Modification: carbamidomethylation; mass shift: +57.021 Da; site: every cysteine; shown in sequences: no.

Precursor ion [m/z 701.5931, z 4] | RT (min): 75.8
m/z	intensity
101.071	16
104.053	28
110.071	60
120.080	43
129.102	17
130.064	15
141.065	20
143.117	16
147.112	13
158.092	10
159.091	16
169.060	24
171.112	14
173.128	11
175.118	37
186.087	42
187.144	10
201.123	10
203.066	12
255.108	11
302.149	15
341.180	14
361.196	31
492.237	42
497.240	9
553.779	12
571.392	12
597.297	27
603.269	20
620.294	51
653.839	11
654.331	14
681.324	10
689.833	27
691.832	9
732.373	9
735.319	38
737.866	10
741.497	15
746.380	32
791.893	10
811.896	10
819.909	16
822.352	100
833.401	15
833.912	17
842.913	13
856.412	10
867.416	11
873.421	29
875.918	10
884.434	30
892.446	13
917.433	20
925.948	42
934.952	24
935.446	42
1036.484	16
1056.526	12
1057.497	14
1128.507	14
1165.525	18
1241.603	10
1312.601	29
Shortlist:
1. ANSIQLREEAEHLFETLSDQMWR	99%
PTMs: none
Calculated mass: 2802.3395 Da
Backbone bonds with an ion: 13 of 22
Fragment matches: 175.118: y1, 361.196: y2, 492.237: y3, 620.294: y4, 735.319: y5, 822.352: y6, 935.446: y7, 1036.484: y8, 1165.525: y9, 1312.601: y10, 873.421: y21^3, 186.087: b2, 1241.603: b11, 689.833: b12^2, 746.380: b13^2, 819.909: b14^2, 884.434: b15^2, 934.952: b16^2, 603.269: y4-17, 917.433: y7-18, 169.060: b2-17, 255.108: b3-18, 497.240: b5-17, 681.324: b12-17^2, 737.866: b13-17^2, 875.918: b15-17^2, 925.948: b16-18^2, 158.092: a2, 173.128: int SI-28, 201.123: int SI, 203.066: int SD, 101.071: imm(Q), 104.053: imm(M), 110.071: imm(H), 120.080: imm(F), 159.091: imm(W)

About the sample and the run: The sample comes from Homo sapiens. Conditions of this sample: material: ejaculated spermatozoa. The sample was digested using trypsin. The data were collected using HCD fragmentation.